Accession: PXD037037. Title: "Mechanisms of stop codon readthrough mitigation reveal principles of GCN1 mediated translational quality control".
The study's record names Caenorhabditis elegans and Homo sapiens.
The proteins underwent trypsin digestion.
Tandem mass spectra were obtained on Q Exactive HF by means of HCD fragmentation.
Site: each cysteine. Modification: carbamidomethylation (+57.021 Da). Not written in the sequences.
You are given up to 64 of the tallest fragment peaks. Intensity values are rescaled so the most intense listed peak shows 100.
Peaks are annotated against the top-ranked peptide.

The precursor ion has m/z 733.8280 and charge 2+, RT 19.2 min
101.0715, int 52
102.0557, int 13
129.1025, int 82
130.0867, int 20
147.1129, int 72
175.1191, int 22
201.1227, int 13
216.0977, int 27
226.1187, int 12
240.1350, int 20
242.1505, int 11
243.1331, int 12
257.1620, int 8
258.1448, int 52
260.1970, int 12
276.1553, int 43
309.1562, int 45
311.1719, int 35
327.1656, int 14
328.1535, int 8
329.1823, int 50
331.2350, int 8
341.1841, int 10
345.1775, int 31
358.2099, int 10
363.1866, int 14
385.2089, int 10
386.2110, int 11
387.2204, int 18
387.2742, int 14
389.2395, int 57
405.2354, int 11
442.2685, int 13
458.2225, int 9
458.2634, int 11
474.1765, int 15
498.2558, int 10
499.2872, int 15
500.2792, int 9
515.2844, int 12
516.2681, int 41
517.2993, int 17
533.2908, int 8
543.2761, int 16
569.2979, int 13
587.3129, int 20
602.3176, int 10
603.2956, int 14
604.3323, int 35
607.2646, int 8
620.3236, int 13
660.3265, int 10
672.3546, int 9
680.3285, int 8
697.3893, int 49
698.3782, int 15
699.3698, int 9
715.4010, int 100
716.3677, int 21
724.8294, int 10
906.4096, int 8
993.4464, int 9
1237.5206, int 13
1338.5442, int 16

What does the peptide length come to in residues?
It has 13 residues.

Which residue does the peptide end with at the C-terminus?
Lysine, K.

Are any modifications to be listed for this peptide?
No.

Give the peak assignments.
147.1129 = y1 +K; 276.1553 = y2 +E; 363.1866 = y3 +S; 607.2646 = y5 +ED; 906.4096 = y8 +GLE; 993.4464 = y9 +S; 1237.5206 = y11 +DE; 1338.5442 = y12 +T; 345.1775 = b3 +KTD; 129.1025 = y1-H2O; 130.0867 = y1-NH3; 258.1448 = y2-H2O; 327.1656 = b3-H2O; 328.1535 = b3-NH3; 724.8294 = prec-H2O^2; 102.0557 = Imm-E

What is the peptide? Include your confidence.
1. KTDESGLEEDSEK - 99%

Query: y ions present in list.
y1, y2, y3, y5, y8, y9, y11 and y12.

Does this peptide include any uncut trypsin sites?
1; cleavage was missed after K1.

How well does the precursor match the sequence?
-0.4 ppm, based on a calculated m/z of 733.8283.

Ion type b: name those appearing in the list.
b3.